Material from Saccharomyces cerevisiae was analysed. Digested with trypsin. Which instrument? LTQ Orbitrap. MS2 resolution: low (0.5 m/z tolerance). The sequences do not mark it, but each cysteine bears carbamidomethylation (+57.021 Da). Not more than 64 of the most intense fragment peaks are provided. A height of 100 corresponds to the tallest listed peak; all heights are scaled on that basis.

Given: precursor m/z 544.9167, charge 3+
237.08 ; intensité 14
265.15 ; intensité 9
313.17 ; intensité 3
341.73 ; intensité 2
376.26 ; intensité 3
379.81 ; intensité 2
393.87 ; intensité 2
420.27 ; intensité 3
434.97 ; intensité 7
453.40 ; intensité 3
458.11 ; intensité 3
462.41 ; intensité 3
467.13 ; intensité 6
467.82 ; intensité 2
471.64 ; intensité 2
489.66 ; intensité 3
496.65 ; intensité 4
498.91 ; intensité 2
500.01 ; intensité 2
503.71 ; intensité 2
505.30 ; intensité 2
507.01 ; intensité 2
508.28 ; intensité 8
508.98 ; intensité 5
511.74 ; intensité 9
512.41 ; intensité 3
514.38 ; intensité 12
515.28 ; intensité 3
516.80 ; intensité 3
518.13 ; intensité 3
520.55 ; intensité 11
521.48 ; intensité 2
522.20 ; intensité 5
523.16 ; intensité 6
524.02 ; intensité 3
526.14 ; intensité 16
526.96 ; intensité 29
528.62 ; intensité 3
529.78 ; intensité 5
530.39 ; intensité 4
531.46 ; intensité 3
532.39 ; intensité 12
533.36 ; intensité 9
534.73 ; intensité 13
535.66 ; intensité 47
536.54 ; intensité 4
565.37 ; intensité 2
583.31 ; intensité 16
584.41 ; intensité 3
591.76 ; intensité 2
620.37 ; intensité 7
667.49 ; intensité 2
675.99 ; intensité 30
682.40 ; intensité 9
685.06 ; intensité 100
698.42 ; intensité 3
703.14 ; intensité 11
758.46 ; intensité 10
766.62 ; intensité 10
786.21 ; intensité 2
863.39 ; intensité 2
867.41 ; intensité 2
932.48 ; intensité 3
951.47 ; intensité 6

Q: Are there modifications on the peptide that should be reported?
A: No reportable modification.

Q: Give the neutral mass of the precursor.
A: (m/z − 1.00728) × 3 = 1631.728 Da.

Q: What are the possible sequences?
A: TYEGHESFVYCIK, confident

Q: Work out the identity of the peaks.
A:
237.08  a2
265.15  b2
376.26  b3-H2O
420.27  y3
514.38  y8-H2O²⁺
526.14  b9²⁺
583.31  y4
584.41  y4 isotope
620.37  y10²⁺
675.99  y11-H2O²⁺
682.40  y5
685.06  y11²⁺
766.62  y12²⁺
951.47  b8